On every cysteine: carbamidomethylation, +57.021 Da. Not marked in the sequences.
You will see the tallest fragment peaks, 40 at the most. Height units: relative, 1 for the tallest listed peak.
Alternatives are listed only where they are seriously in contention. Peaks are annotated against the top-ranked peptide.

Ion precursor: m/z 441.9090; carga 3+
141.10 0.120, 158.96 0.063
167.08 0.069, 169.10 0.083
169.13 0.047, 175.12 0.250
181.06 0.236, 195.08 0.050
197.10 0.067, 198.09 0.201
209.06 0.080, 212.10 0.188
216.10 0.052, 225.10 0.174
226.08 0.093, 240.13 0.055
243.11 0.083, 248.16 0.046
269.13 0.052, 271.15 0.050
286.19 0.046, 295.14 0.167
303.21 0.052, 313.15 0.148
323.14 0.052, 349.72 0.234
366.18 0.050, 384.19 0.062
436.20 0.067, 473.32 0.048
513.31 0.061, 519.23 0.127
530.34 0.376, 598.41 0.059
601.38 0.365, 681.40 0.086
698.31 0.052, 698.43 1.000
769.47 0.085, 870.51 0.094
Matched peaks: 175.12 y1 +R | 303.21 y2 +K | 473.32 y4 +GL | 530.34 y5 +G | 601.38 y6 +A | 698.43 y7 +P | 349.72 y7^2 | 769.47 y8 +A | 870.51 y9 +T | 243.11 b2 +QN | 286.19 y2-NH3 | 513.31 y5-NH3 | 681.40 y7-NH3 | 225.10 b2-H2O | 226.08 b2-NH3 | 323.14 b3-NH3 | 436.20 b4-H2O | 141.10 internal AP-CO | 169.10 internal AP | 198.09 internal NT-H2O | 212.10 internal NP | 216.10 internal NT | 240.13 internal APA | 295.14 internal PNT-H2O | 313.15 internal PNT | 384.19 internal PNTA
Call: QNPNTAPAGGLKR
Assignment confidence: confident
Elemental formula: C55H94N20O18 | Theoretical neutral mass: 1322.7055 Da | Precursor error: -0.2 ppm | Backbone bonds with an ion: 9 of 12 | Organism: Madurella mycetomatis | Measured neutral mass: 1322.705 Da

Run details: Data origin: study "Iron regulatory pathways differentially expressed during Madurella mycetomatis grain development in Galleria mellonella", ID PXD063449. Species: Madurella mycetomatis. The proteins were cleaved with trypsin. Which instrument and fragmentation? Q Exactive and HCD.